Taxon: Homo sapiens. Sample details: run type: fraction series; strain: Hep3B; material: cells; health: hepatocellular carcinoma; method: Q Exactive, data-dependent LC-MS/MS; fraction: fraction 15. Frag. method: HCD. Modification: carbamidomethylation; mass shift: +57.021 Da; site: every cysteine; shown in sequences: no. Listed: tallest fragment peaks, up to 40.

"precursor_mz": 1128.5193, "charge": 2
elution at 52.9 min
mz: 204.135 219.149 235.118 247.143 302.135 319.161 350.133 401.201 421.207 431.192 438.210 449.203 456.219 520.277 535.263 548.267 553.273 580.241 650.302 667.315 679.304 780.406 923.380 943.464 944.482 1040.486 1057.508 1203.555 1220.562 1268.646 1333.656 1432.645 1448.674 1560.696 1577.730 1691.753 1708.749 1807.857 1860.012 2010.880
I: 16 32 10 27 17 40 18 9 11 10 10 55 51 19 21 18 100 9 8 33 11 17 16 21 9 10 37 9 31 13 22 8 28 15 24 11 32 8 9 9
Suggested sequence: VFSDVMEDLYNYINPHN[+0.9840]GK
Conf.: 99%
Elemental formula: C101H146N24O33S; Matched intensity: 89%; Bond coverage: 15 of 18; Species: Homo sapiens; Neutral mass: 2255.024 Da
Fragment matches: 204.135 = y2, 219.149 = a2, 235.118 = int(PH), 247.143 = b2, 302.135 = y3-NH3, 319.161 = y3, 350.133 = int(FSD), 421.207 = a4, 431.192 = b4-H2O, 438.210 = y4-H2O, 449.203 = b4, 456.219 = y4, 520.277 = a5, 548.267 = b5, 553.273 = y5, 667.315 = y6, 679.304 = b6, 780.406 = y7, 923.380 = b8, 943.464 = y8, 1040.486 = y9-NH3, 1057.508 = y9, 1203.555 = y10-NH3, 1220.562 = y10, 1333.656 = y11, 1448.674 = y12, 1560.696 = y13-NH3, 1577.730 = y13, 1691.753 = y14-NH3, 1708.749 = y14, 1807.857 = y15